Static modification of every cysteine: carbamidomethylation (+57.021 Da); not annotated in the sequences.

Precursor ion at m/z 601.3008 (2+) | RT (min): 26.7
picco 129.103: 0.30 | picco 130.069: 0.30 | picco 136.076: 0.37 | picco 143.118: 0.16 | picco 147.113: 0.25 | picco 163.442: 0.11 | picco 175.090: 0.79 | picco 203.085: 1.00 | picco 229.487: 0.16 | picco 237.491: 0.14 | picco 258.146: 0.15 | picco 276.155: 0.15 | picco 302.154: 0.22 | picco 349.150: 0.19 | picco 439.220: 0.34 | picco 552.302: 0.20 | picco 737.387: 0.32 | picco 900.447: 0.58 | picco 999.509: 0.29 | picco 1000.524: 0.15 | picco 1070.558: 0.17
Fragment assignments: 147.113 y1 +K, 276.155 y2 +E, 439.220 y3 +Y, 552.302 y4 +L, 737.387 y6 +NA, 900.447 y7 +Y, 999.509 y8 +V, 1070.558 y9 +A, 203.085 b2 +MA, 302.154 b3 +V, 129.103 y1-H2O, 258.146 y2-H2O, 175.090 a2, 349.150 YNA internal, 136.076 imm(Y)
Call: MAVYNALYEK [almost certain]
Mods: none | Theoretical neutral mass: 1200.5849 Da | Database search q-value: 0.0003 | Precursor neutral mass: 1200.587 Da | Residues the ladder does not order: N5-A6

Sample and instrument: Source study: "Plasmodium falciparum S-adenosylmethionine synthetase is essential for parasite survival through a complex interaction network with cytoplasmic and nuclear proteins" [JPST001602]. Conditions of this sample: organism: Plasmodium falciparum; strain: NF54; extract: streptavidin pull-down of biotinylated proteins; method: nanoLC-MS/MS Orbitrap Exploris 480 DDA positive mode. Protease for the digest: trypsin. Fragmentation by HCD.